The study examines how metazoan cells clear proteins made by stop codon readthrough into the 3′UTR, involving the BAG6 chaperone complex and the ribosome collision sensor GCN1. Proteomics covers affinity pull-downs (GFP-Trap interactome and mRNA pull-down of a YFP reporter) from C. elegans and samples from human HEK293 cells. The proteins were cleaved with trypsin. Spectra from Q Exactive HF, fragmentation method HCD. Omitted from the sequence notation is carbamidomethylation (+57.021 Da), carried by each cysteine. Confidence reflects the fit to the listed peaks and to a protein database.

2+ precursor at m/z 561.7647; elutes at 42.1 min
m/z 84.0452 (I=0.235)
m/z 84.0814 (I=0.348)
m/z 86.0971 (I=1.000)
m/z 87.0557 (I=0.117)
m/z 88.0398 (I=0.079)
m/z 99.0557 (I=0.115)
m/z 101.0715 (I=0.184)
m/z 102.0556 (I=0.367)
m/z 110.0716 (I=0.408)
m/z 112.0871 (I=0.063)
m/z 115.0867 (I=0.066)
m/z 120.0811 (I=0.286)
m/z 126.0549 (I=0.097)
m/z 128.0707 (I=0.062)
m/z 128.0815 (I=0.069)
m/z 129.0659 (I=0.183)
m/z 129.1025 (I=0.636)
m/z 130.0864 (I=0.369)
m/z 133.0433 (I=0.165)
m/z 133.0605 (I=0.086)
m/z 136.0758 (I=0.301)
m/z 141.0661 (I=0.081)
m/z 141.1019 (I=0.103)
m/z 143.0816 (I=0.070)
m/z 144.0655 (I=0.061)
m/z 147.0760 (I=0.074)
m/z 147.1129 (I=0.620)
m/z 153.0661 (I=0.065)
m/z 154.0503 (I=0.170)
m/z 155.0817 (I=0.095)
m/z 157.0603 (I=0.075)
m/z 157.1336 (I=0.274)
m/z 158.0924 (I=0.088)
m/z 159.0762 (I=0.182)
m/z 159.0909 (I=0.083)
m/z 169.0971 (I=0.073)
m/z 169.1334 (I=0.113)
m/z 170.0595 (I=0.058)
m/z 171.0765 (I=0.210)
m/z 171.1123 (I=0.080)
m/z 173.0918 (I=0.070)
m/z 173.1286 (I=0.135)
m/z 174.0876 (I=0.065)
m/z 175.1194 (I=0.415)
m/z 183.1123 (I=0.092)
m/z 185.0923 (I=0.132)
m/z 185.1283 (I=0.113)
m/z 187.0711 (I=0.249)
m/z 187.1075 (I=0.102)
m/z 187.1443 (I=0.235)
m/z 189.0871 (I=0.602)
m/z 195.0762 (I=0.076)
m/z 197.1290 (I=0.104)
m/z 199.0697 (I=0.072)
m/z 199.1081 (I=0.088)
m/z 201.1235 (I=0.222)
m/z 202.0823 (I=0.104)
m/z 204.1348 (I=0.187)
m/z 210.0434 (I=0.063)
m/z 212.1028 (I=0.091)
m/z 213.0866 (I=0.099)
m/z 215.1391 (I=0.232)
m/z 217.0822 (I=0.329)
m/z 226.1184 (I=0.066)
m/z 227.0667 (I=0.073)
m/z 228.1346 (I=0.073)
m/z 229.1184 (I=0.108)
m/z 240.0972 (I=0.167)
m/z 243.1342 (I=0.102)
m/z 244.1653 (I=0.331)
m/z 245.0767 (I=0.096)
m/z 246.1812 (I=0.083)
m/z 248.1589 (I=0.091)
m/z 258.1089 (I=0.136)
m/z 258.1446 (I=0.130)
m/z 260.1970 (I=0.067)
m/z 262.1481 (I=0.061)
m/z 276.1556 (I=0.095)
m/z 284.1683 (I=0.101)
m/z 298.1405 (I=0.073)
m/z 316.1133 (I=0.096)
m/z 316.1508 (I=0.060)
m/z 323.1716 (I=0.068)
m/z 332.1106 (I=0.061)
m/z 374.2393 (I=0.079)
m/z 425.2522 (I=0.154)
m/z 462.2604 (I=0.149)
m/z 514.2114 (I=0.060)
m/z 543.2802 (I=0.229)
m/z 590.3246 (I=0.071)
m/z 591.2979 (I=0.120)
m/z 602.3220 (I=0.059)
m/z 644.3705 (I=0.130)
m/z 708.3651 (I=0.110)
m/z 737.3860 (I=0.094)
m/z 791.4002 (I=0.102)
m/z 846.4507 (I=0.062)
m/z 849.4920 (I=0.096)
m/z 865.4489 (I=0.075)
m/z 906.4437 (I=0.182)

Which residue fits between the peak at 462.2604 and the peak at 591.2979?
Observed 129.0375, residue mass 129.0426, matched to glutamate (E).

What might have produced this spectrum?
{"SEDSLESVEK": 0.99}

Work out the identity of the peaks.
86.10: immonium L/I, 129.10: y1-H2O, 147.11: y1, 189.09: a2, 130.09: y1-NH3, 102.06: immonium E, 84.08: immonium K-NH3, 217.08: b2, 84.05: immonium E-H2O, 906.44: y8, 462.26: y4, 258.14: y2-H2O, 591.30: y5, 276.16: y2, 88.04: immonium D, 298.14: int DSL-H2O, 199.07: b2-H2O, 332.11: b3, 514.21: b5-H2O, 316.15: int DSL